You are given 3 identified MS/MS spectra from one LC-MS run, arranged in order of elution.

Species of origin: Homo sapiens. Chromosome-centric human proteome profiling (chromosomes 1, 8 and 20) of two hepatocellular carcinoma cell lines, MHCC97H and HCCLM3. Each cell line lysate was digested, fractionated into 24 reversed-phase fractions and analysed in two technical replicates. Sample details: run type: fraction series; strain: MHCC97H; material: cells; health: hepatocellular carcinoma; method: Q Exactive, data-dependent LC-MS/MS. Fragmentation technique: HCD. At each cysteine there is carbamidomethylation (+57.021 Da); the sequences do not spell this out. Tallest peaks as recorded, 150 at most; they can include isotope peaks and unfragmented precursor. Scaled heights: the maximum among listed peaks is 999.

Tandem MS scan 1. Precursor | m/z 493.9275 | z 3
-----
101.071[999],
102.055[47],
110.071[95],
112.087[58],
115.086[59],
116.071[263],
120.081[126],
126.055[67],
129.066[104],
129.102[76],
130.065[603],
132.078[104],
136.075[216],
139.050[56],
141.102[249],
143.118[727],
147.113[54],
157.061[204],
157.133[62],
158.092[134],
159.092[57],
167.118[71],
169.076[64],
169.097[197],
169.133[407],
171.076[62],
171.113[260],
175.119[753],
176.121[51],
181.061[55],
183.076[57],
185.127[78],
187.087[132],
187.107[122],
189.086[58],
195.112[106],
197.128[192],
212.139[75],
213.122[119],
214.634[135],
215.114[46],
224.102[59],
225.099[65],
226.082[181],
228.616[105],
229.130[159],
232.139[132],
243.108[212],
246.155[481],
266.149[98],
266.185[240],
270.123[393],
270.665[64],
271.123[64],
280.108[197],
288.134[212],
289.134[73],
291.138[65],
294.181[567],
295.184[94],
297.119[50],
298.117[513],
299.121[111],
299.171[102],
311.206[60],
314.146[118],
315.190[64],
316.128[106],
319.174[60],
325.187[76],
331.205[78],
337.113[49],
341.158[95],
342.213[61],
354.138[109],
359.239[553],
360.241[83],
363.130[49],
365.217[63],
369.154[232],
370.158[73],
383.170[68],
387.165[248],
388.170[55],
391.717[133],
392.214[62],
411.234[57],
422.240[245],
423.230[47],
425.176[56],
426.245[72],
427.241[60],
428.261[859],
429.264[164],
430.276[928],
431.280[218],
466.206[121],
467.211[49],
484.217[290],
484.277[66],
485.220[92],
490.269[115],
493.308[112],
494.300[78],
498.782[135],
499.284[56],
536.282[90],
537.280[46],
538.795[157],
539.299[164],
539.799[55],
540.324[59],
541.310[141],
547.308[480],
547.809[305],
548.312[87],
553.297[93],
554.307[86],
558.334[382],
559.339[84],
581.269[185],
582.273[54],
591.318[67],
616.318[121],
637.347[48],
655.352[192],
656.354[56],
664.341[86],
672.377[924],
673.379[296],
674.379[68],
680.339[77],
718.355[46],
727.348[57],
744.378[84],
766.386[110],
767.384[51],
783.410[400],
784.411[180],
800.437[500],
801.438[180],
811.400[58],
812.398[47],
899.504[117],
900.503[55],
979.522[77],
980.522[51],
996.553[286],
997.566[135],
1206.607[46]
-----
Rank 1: EWAPPVQNQALAR
Reliability: 0.99
Bond coverage: 11 of 12
Peak assignments:
immonium Q: 101.071
y4: 430.276
y6: 672.377
y1: 175.119
internal PPV: 294.181
y3: 359.239
b2-H2O: 298.117
y7: 800.437
y2: 246.155
y10^2: 547.308
internal PV-CO: 169.133
y7-NH3: 783.410
y5: 558.334
y10^2 13C: 547.809
y6 13C: 673.379
b4: 484.217
y9: 996.553
internal AP-CO: 141.102
b3: 387.165
internal PPVQ: 422.240
b3-H2O: 369.154
y4 13C: 431.280
internal QN: 243.108
a2: 288.134
internal AP: 169.097
y6-NH3: 655.352
internal PV: 197.128
b5: 581.269
y7-NH3 13C: 784.411
y7 13C: 801.438
y10-NH3^2 13C: 539.299
y2-NH3: 229.130
y10-NH3^2: 538.795
y5-NH3: 541.310
y9^2: 498.782
y1-NH3: 158.092
b4-H2O: 466.206
internal NQA: 314.146
y8: 899.504
y9-NH3^2: 490.269
b2-H2O 13C: 299.121
internal PP: 195.112
b2: 316.128
internal APP: 266.149
internal PPV 13C: 295.184
b4 13C: 485.220
internal PPVQN: 536.282
y10^2 13C2: 548.312
internal PPVQNQ: 664.341
y5 13C: 559.339
y3 13C: 360.241
internal AL: 185.127
y9-NH3: 979.522
b6: 680.339
internal PVQ: 325.187
b3-H2O 13C: 370.158
internal PP-CO: 167.118
y6 13C2: 674.379
internal APPV: 365.217
internal AL-CO: 157.133
y3-NH3: 342.213
immonium R-NH3: 112.087
immonium W: 159.092
y9^2 13C: 499.284
y6-NH3 13C: 656.354
y10-NH3^2 13C2: 539.799
y8 13C: 900.503
b3 13C: 388.170
b5 13C: 582.273
y1 13C: 176.121
y9-NH3 13C: 980.522
b4-H2O 13C: 467.211
a1: 102.055
internal QN-CO: 215.114
internal PPVQN 13C: 537.280

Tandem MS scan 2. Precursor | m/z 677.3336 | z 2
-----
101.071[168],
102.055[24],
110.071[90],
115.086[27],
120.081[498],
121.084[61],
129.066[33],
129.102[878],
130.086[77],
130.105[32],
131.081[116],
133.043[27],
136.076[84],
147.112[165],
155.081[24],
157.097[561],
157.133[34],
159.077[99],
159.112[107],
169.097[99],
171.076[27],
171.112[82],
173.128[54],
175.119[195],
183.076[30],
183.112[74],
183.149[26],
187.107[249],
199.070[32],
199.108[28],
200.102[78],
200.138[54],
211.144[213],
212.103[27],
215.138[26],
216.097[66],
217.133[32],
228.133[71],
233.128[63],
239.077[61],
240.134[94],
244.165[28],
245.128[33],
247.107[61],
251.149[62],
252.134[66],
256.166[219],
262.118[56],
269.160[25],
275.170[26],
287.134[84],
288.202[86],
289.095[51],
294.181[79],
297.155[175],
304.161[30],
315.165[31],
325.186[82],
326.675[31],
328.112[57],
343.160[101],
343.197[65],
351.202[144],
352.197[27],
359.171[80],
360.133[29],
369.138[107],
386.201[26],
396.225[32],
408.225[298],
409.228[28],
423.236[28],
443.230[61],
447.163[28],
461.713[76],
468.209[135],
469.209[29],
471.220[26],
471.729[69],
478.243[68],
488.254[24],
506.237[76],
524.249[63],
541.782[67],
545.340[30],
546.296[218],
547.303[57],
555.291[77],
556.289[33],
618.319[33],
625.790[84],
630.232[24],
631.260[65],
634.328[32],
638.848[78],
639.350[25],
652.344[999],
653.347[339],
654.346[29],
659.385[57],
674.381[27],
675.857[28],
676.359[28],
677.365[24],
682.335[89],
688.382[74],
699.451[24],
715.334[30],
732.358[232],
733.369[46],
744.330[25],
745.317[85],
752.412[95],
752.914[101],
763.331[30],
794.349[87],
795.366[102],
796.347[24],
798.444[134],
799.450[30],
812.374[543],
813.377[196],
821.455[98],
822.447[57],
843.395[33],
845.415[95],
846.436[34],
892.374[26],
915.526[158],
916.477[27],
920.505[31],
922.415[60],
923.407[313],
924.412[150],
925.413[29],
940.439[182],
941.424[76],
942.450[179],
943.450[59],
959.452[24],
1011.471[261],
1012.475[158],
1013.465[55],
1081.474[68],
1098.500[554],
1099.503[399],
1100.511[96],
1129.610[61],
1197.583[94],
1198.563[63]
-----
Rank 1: GVVSAQCPFGGFK
Reliability: 0.99
Bond coverage: 11 of 12
Peak assignments:
y6: 652.344
a2: 129.102
b2: 157.097
y10: 1098.500
y7: 812.374
immonium F: 120.081
y10 13C: 1099.503
y6 13C: 653.347
y8-NH3: 923.407
y4: 408.225
y9: 1011.471
internal VS: 187.107
b3: 256.166
y7 13C: 813.377
y8: 940.439
immonium Q: 101.071
y1: 147.112
y9 13C: 1012.475
y8-NH3 13C: 924.412
y3: 351.202
internal SA-CO: 131.081
internal VS-CO: 159.112
internal SA: 159.077
internal VS-H2O: 169.097
y10 13C2: 1100.511
internal SAQ: 287.134
b4-H2O: 325.186
internal PFGG: 359.171
y2: 294.181
internal AQ: 200.102
y1-NH3: 130.086
y5: 555.291
y9^2: 506.237
y10-NH3: 1081.474
b4: 343.197
immonium F 13C: 121.084
internal FGG: 262.118
internal QC: 289.095
y5 13C: 556.289
internal PF: 245.128
b5-H2O: 396.225
a2 13C: 130.105
internal PF-CO: 217.133
y6^2: 326.675
y6 13C2: 654.346
internal AQC: 360.133
y8-NH3 13C2: 925.413
y4 13C: 409.228
internal SAQC: 447.163
immonium C(cam): 133.043
internal VSAQ: 386.201

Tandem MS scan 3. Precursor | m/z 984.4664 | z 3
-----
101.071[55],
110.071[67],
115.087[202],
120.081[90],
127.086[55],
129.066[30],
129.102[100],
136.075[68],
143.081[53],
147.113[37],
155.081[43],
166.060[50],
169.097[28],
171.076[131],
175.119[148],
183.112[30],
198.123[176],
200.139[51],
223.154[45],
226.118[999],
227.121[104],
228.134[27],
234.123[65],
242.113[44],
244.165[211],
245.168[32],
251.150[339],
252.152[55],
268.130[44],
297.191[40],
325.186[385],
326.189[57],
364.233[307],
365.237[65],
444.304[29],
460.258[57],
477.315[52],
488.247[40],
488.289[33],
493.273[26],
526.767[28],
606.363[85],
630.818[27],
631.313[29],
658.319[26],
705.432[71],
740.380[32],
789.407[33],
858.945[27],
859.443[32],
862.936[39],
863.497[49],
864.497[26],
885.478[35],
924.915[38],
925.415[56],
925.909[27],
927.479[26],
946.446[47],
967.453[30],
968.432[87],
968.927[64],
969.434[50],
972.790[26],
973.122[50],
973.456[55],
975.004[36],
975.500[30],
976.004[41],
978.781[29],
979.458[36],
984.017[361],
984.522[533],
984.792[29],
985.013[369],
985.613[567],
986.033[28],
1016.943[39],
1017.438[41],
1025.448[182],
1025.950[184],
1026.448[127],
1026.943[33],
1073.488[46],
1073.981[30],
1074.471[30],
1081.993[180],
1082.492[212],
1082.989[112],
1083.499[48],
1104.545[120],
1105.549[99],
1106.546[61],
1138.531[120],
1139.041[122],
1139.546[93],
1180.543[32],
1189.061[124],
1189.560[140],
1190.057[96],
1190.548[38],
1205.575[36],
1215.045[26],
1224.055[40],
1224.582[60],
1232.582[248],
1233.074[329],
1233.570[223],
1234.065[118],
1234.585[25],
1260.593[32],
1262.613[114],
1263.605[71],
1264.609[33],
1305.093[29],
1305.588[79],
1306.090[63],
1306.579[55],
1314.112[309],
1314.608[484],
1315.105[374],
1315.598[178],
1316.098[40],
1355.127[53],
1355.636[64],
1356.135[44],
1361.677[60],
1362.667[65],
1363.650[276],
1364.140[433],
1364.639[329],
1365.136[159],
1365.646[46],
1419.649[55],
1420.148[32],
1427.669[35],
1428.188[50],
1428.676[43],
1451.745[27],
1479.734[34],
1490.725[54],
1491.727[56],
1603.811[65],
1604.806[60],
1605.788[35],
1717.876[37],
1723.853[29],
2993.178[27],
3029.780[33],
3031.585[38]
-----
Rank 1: PQVYSTLLNSGCQGGEHAACFTELRR
Reliability: 0.99
Bond coverage: 14 of 25
Peak assignments:
b2: 226.118
y23^2 13C: 1314.608
b3: 325.186
y23^2 13C2: 1315.105
y22^2 13C: 1233.074
y23^2: 1314.112
y24^2: 1363.650
y22^2: 1232.582
y22^2 13C2: 1233.570
y19^2 13C: 1082.492
internal AA-CO: 115.087
y18^2 13C: 1025.950
y18^2: 1025.448
y19^2: 1081.993
y23^2 13C3: 1315.598
a2: 198.123
y1: 175.119
y21^2 13C: 1189.560
y18^2 13C2: 1026.448
y21^2: 1189.061
y20^2 13C: 1139.041
y20^2: 1138.531
y22^2 13C3: 1234.065
y19^2 13C2: 1082.989
b2 13C: 227.121
y21^2 13C2: 1190.057
y20^2 13C2: 1139.546
immonium F: 120.081
y17^2: 968.432
y23-NH3^2: 1305.588
immonium Y: 136.075
immonium H: 110.071
y24-NH3^2 13C: 1355.636
y17^2 13C: 968.927
y23-NH3^2 13C: 1306.090
b3 13C: 326.189
a4: 460.258
y16^2 13C: 925.415
immonium Q: 101.071
y24-NH3^2: 1355.127
internal AA: 143.081
internal QV-CO: 200.139
y17^2 13C2: 969.434
y19^2 13C3: 1083.499
y19-NH3^2: 1073.488
y24-NH3^2 13C2: 1356.135
y18-NH3^2 13C: 1017.438
b4: 488.247
a3: 297.191
y22-NH3^2: 1224.055
y18-NH3^2: 1016.943
y16^2: 924.915
y25^2: 1427.669
b8-NH3: 885.478
b7: 789.407
y18^2 13C3: 1026.943
y21-NH3^2: 1180.543
y19-NH3^2 13C: 1073.981
y3: 444.304
y23-H2O^2: 1305.093
parent-NH3^3: 978.781
y8^2: 526.767
internal QV: 228.134
y16^2 13C2: 925.909
y10^2: 630.818
b6-H2O: 658.319